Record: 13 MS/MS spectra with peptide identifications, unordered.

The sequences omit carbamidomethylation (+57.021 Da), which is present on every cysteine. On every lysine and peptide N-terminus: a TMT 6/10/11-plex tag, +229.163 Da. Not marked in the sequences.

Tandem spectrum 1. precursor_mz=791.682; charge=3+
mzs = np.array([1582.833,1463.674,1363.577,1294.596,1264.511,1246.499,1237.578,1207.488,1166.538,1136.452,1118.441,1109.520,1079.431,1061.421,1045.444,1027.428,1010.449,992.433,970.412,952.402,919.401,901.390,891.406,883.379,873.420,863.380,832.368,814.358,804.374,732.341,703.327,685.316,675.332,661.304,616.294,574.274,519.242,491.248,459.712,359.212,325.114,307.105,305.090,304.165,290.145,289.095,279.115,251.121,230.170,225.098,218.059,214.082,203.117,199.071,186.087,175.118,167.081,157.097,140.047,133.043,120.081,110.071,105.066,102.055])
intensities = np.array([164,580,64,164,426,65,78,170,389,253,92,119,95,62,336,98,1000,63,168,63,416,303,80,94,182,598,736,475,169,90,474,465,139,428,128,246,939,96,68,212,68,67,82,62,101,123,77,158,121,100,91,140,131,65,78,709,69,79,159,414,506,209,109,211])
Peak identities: y1 +R (175.118), y2 +D (290.145), y4 +HF (574.274), y5 +S (661.304), y6 +A (732.341), y7 +M (863.380), y8 +F (1010.449), y9 +V (1109.520), y10 +G (1166.538), y11 +A (1237.578), y12 +G (1294.596), b1 +E (359.212), b2 +C (519.242), b3 +P (616.294), b4 +S (703.327), b5 +E (832.368), b6 +S (919.401), b7 +C (1079.431), b8 +G (1136.452), b9 +A (1207.488), b10 +G (1264.511), b11 +V (1363.577), y8-H2O (992.433), b4-H2O (685.316), b5-H2O (814.358), b6-H2O (901.390), b7-H2O (1061.421), b8-H2O (1118.441), b10-H2O (1246.499), a2 (491.248), a4 (675.332), a5 (804.374), a6 (891.406), internal GV (157.097), internal GAG (186.087), internal CG (218.059), internal SH (225.098), internal FM-CO (251.121), internal FM (279.115), internal CGA (289.095), internal GVF (304.165), internal SCG (305.090), immonium E (102.055), immonium H (110.071), immonium F (120.081), immonium C(cam) (133.043), tag ion (230.170)
Putative peptide: ECPSESCGAGVFMASHFDR, 99%

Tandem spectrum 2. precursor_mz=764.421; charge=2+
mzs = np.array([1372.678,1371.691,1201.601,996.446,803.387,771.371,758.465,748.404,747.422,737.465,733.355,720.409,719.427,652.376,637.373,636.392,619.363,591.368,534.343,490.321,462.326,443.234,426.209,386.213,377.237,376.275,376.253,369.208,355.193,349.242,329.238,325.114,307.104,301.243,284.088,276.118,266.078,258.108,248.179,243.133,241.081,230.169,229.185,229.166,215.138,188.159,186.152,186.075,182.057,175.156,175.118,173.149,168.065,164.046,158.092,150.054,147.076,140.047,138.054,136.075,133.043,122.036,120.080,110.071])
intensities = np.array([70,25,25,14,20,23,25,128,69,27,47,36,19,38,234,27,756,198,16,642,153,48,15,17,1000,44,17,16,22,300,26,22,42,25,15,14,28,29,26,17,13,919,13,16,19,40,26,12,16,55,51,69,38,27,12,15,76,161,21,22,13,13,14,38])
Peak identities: y1 +R (175.118), y4 +NGP (443.234), y7 +VND (771.371), b1 +V (329.238), y1-NH3 (158.092), y4-NH3 (426.209), a1 (301.243), tag ion (230.169)
Putative peptide: VTIVDVNDNGPR, 90%

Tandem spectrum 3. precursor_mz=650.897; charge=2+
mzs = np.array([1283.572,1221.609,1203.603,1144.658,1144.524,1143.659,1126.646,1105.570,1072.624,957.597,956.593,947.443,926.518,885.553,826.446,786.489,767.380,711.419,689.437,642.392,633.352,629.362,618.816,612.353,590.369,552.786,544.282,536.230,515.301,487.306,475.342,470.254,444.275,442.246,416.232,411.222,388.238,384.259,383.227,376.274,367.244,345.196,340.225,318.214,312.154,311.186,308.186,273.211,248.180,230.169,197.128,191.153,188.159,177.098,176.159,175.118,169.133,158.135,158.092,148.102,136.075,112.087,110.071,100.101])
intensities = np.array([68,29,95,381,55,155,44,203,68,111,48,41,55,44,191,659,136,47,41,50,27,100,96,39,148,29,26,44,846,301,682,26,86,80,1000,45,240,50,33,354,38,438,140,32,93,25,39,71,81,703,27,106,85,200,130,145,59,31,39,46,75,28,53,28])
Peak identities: y1 +K (376.274), y2 +V (475.342), y3 +D (590.369), y4 +V (689.437), y5 +P (786.489), y6 +V (885.553), y7 +A (956.593), b1 +D (345.196), b2 +A (416.232), b3 +V (515.301), b4 +P (612.353), b5 +V (711.419), b6 +D (826.446), a2 (388.238), a3 (487.306), internal VP-CO (169.133), internal VP (197.128), internal PVD (312.154), internal VPVD (411.222), tag ion (230.169)
Putative peptide: DAVPVDVK, 99%

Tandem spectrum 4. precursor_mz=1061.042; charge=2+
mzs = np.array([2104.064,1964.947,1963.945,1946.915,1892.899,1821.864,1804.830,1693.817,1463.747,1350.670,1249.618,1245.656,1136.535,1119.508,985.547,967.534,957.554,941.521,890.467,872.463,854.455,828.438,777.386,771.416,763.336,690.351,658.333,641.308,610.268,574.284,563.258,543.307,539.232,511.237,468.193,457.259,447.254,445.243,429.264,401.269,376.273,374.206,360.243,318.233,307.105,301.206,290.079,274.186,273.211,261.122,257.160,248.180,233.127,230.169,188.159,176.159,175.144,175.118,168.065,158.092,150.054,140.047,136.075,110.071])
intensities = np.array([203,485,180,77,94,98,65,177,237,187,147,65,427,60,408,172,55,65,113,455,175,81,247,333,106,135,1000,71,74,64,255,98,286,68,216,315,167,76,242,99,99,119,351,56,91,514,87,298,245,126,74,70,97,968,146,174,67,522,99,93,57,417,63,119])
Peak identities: y1 +R (175.118), y2 +V (274.186), y4 +CE (563.258), y6 +AE (763.336), y9 +PYL (1136.535), y10 +L (1249.618), y11 +T (1350.670), y12 +I (1463.747), b1 +A (301.206), b2 +Q (429.264), b3 +N (543.307), b4 +D (658.333), b5 +I (771.416), b6 +T (872.463), b7 +L (985.547), b9 +PY (1245.656), y1-NH3 (158.092), y2-NH3 (257.160), y8-H2O(2+) (511.237), y9-NH3 (1119.508), b4-NH3 (641.308), b6-H2O (854.455), b7-H2O (967.534), a1 (273.211), a2 (401.269), a7 (957.554), internal PY-CO (233.127), internal PY (261.122), internal EC (290.079), internal LPY (374.206), internal PYLA (445.243), internal PYLAE (574.284), immonium Y (136.075), tag ion (230.169)
Putative peptide: AQNDITLPYLAECEVR, 99%

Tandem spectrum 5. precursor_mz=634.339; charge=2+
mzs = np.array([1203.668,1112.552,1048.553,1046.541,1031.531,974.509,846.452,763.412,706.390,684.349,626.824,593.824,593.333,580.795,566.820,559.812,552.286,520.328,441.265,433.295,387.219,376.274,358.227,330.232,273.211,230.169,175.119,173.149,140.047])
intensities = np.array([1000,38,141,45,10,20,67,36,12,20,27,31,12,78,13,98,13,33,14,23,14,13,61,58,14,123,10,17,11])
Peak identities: y1 +K (376.274), y2 +G (433.295), y3 +S (520.328), y5 +GE (706.390), y6 +G (763.412), b1 +Q (358.227), y7-CH4SO (846.452), b2-CH4SO (441.265), b5-CH4SO (684.349), a1 (330.232), tag ion (230.169)
Putative peptide: QM(+15.99)GGESGK, 90%

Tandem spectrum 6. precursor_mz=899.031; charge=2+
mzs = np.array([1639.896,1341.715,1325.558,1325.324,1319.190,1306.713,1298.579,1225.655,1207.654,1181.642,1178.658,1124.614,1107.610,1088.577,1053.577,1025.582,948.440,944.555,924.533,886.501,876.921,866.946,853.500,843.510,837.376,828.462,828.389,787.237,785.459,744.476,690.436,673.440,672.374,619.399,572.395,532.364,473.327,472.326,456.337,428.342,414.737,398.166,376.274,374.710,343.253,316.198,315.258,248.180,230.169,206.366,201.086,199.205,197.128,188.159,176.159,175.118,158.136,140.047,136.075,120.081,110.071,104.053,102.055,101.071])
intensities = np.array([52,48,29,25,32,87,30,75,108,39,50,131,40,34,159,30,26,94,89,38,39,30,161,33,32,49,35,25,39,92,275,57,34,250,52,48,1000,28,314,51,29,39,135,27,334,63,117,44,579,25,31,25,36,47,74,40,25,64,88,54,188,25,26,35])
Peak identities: y1 +K (376.274), y2 +P (473.327), y3 +V (572.395), y4 +T (673.440), y5 +A (744.476), y7 +AE (944.555), y8 +Y (1107.610), y9 +A (1178.658), y10 +Y (1341.715), b1 +L (343.253), b2 +L (456.337), b3 +Y (619.399), b4 +A (690.436), b5 +Y (853.500), b6 +A (924.533), b7 +E (1053.577), b8 +A (1124.614), b9 +T (1225.655), b9-H2O (1207.654), b10-H2O (1306.713), a1 (315.258), a2 (428.342), a7 (1025.582), internal VP (197.128), internal AE (201.086), immonium E (102.055), immonium Y (136.075), tag ion (230.169)
Putative peptide: LLYAYAEATVPK, 99%

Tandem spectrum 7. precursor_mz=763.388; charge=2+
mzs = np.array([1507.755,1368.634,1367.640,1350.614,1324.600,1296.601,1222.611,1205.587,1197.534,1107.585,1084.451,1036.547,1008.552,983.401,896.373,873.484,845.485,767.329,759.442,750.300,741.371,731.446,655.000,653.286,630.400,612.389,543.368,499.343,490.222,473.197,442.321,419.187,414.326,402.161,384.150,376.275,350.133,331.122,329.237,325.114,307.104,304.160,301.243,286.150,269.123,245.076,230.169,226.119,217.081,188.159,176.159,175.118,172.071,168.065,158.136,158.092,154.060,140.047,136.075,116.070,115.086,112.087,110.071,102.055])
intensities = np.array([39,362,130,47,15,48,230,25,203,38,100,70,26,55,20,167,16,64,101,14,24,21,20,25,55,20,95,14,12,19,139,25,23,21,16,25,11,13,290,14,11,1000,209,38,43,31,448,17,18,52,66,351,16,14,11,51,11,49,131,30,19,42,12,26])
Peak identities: y1 +R (175.118), y2 +E (304.160), y3 +D (419.187), y4 +A (490.222), y5 +Y (653.286), y6 +N (767.329), y7 +E (896.373), y8 +S (983.401), y9 +T (1084.451), y10 +L (1197.534), b1 +V (329.237), b2 +L (442.321), b3 +T (543.368), b4 +S (630.400), b5 +E (759.442), b6 +N (873.484), b7 +Y (1036.547), b8 +A (1107.585), b9 +D (1222.611), y1-NH3 (158.092), y2-H2O (286.150), y3-NH3 (402.161), y4-NH3 (473.197), y6-NH3 (750.300), b4-H2O (612.389), b9-NH3 (1205.587), a1 (301.243), a2 (414.326), a5 (731.446), a6 (845.485), a7 (1008.552), internal SE (217.081), internal DE (245.076), internal SEN (331.122), internal YAD (350.133), immonium E (102.055), immonium R-NH3 (112.087), immonium Y (136.075), tag ion (230.169)
Putative peptide: VLTSENYADER, 99%

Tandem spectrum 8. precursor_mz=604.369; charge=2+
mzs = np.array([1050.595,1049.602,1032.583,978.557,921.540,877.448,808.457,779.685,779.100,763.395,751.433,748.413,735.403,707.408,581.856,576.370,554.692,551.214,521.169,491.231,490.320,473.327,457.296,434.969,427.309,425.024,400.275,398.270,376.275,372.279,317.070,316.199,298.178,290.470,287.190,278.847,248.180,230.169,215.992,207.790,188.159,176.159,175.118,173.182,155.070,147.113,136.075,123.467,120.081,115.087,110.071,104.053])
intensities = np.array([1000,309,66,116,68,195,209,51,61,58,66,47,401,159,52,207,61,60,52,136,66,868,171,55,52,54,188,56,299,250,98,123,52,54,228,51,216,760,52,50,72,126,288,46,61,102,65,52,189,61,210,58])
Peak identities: y1 +K (376.275), y2 +P (473.327), y4 +FM (751.433), y5 +G (808.457), y6 +I (921.540), b1 +G (287.190), b2 +I (400.275), b3 +G (457.296), b5 +FM (735.403), a2 (372.279), a5 (707.408), immonium M (104.053), immonium F (120.081), tag ion (230.169)
Putative peptide: GIGFMPK, 95%

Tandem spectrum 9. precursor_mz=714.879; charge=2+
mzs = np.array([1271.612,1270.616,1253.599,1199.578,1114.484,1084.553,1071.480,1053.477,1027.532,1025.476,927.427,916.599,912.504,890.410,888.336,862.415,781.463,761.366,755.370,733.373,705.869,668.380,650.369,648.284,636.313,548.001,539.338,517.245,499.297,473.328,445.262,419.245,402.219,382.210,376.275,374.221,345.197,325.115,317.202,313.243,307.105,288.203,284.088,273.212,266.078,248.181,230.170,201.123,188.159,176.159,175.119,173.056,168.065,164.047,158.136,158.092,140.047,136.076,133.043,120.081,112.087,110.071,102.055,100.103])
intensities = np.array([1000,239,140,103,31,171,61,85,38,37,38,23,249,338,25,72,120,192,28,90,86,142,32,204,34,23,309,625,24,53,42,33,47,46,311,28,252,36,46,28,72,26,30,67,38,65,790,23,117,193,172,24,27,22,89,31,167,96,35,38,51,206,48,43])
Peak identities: y1 +K (376.275), y2 +Y (539.338), y3 +E (668.380), y4 +L (781.463), y5 +M (912.504), y6 +D (1027.532), y7 +G (1084.553), b1 +D (345.197), b2 +G (402.219), b3 +D (517.245), b4 +M (648.284), b5 +L (761.366), b6 +E (890.410), b7 +Y (1053.477), y3-H2O (650.369), a1 (317.202), a2 (374.221), a5 (733.373), a6 (862.415), a7 (1025.476), parent-H2O(2+) (705.869), internal GD (173.056), immonium E (102.055), immonium Y (136.076), tag ion (230.170)
Putative peptide: DGDMLEYK, 99%

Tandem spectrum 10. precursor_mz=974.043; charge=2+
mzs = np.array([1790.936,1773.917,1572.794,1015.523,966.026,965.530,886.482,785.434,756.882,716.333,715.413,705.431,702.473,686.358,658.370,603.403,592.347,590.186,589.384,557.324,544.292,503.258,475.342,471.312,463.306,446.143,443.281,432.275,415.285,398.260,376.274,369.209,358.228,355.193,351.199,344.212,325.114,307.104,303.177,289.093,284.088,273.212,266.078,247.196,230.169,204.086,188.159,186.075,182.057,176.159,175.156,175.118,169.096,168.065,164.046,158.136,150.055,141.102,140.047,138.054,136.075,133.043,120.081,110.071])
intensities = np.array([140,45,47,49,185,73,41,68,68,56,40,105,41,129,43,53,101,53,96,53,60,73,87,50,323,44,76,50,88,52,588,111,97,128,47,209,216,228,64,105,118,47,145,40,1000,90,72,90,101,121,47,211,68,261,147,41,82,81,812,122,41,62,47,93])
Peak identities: y1 +K (376.274), y2 +V (475.342), y3 +N (589.384), y4 +L (702.473), b1 +N (344.212), b2 +V (443.281), b3 +N (557.324), b4 +E (686.358), b5 +V (785.434), b6 +T (886.482), b7 +E (1015.523), a2 (415.285), a4 (658.370), parent-NH3(2+) (965.530), tag ion (230.169)
Putative peptide: NVNEVTEETLNVK, 99%

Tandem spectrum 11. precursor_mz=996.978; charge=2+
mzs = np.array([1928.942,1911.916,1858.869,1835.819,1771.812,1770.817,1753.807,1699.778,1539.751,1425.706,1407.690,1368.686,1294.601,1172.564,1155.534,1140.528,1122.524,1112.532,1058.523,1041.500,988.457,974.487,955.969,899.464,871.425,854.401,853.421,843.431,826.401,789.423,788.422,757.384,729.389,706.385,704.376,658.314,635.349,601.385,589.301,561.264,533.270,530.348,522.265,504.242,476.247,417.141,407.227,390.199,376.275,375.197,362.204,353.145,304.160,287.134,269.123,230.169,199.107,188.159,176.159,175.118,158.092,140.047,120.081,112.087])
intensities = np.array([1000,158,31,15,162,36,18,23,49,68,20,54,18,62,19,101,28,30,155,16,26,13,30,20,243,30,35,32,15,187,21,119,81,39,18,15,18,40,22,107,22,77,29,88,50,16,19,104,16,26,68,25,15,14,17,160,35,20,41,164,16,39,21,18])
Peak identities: y1 +R (175.118), y2 +E (304.160), y3 +A (375.197), y4 +F (522.265), y5 +L (635.349), y6 +A (706.385), y7 +M(+15.99) (853.421), y10 +PGD (1122.524), b1 +C (390.199), b2 +N (504.242), b3 +G (561.264), b4 +P (658.314), b5 +V (757.384), b6 +N (871.425), b9 +PGD (1140.528), y1-NH3 (158.092), y2-NH3 (287.134), y7-CH4SO (789.423), y10-CH4SO (1058.523), y11-CH4SO (1172.564), y13-CH4SO (1368.686), y14-CH4SO (1425.706), y15-CH4SO (1539.751), b6-NH3 (854.401), b11-CH4SO (1294.601), b12-CH4SO (1407.690), a1 (362.204), a2 (476.247), a3 (533.270), a5 (729.389), a6 (843.431), a9 (1112.532), parent-NH3(2+) (988.457), internal NGP (269.123), internal PGDM(+15.99) (417.141), immonium R-NH3 (112.087), immonium F (120.081), tag ion (230.169)
Putative peptide: CNGPVNPGDM(+15.99)ALFAER, 99%

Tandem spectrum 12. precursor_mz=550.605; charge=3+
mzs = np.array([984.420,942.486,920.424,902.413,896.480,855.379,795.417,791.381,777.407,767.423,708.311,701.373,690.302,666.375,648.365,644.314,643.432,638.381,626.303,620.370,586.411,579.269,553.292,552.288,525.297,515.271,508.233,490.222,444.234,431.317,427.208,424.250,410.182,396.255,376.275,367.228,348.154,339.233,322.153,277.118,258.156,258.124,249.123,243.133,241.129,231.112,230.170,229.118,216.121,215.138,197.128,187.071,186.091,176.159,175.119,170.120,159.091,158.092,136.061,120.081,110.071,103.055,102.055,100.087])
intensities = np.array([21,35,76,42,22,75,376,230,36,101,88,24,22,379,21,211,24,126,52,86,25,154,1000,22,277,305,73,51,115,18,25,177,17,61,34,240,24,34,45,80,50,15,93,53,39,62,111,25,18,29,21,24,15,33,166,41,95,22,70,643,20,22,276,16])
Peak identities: y1 +R (175.119), y2 +M(+15.99) (322.153), y3 +W (508.233), y4 +A (579.269), y5 +E (708.311), y6 +F (855.379), y7 +E (984.420), b1 +H (367.228), b2 +G (424.250), b3 +E (553.292), b4 +L (666.375), b5 +E (795.417), b6 +F (942.486), y1-NH3 (158.092), y2-CH4SO (258.156), y3-CH4SO (444.234), y3-H2O (490.222), y4-CH4SO (515.271), y5-CH4SO (644.314), y5-H2O (690.302), y6-CH4SO (791.381), y7-CH4SO (920.424), b4-H2O (648.365), b5-H2O (777.407), a1 (339.233), a2 (396.255), a3 (525.297), a4 (638.381), a5 (767.423), internal GE (187.071), internal EL-CO (215.138), internal EL (243.133), internal EF-CO (249.123), internal AW (258.124), internal EF (277.118), internal FEA (348.154), immonium E (102.055), immonium H (110.071), immonium F (120.081), immonium W (159.091), tag ion (230.170)
Putative peptide: HGELEFEAWM(+15.99)R, 99%

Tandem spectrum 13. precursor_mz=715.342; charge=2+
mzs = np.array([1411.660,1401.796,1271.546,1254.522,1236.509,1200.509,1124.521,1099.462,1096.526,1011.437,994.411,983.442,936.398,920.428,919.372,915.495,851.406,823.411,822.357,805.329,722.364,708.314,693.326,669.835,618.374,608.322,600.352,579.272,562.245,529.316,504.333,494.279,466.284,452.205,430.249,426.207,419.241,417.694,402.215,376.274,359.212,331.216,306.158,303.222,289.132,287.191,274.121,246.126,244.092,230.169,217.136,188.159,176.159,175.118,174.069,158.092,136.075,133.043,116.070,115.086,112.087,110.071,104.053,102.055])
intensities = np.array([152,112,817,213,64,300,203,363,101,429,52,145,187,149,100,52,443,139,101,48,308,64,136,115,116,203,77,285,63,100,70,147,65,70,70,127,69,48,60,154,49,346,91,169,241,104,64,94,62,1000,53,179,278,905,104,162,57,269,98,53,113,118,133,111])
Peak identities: y1 +R (175.118), y2 +M (306.158), y3 +L (419.241), y4 +C (579.272), y5 +E (708.314), y6 +N (822.357), y7 +N (936.398), y8 +Y (1099.462), b1 +T (331.216), b2 +Y (494.279), b3 +N (608.322), b4 +N (722.364), b5 +E (851.406), b6 +C (1011.437), b7 +L (1124.521), y1-NH3 (158.092), y2-NH3 (289.132), y3-NH3 (402.215), y4-NH3 (562.245), y6-NH3 (805.329), y7-NH3 (919.372), b6-NH3 (994.411), a1 (303.222), a2 (466.284), a5 (823.411), a6 (983.442), a7 (1096.526), internal NE (244.092), internal CL-CO (246.126), internal CL (274.121), immonium E (102.055), immonium M (104.053), immonium R-NH3 (112.087), immonium C(cam) (133.043), immonium Y (136.075), tag ion (230.169)
Putative peptide: TYNNECLMR, 99%

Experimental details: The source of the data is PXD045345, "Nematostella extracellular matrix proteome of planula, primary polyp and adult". Organism(s): Nematostella vectensis. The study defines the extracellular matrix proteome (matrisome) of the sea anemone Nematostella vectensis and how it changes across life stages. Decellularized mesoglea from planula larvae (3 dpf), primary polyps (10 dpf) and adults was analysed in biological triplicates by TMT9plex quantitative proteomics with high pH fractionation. Proteolytic enzyme: trypsin. Instrument for these spectra: Q Exactive.